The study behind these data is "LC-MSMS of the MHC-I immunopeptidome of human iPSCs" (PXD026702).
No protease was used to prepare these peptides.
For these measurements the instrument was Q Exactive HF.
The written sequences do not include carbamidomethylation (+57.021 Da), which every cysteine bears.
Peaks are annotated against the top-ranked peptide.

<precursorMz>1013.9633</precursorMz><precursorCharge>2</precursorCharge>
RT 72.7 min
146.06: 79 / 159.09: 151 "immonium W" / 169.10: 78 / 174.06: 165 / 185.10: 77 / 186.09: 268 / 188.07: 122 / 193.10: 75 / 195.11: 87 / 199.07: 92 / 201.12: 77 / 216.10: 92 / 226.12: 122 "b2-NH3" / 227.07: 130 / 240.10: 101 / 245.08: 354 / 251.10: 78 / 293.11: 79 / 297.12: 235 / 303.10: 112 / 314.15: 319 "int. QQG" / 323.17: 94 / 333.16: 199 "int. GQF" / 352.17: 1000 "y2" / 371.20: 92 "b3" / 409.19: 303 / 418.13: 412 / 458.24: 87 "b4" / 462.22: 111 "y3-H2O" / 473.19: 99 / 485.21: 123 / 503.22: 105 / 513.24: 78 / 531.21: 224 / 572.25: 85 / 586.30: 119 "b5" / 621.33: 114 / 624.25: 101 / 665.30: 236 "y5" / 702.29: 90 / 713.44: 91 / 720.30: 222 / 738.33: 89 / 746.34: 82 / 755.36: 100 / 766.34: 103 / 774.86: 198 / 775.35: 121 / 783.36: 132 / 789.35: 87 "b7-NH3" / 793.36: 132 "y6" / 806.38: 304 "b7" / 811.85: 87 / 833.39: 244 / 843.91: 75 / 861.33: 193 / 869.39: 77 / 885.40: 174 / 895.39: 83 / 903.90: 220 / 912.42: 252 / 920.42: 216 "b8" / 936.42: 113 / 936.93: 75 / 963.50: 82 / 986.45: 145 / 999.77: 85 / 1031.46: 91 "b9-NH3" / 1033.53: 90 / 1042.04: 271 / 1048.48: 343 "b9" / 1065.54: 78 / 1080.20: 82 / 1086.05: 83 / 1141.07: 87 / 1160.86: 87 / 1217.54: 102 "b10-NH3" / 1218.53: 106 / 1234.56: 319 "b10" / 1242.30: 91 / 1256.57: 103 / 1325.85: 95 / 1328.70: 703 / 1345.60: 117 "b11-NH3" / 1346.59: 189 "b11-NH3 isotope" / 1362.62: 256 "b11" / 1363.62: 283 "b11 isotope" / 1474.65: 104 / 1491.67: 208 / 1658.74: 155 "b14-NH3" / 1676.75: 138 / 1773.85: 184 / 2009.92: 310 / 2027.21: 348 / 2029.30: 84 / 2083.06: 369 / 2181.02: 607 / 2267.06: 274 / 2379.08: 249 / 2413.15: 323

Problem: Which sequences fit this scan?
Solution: KNQSQGYNQWQQGQFW (firm)

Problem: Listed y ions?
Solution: y2, y5 and y6.

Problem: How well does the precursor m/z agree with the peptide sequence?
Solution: The calculated m/z comes out at 1013.9614, for an error of +1.9 ppm.

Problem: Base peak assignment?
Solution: The signal at m/z 352.17 corresponds to y2, namely the last 2 residues (FW), charge 1+.

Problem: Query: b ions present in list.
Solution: b3, b4, b5, b7, b8, b9, b10 and b11.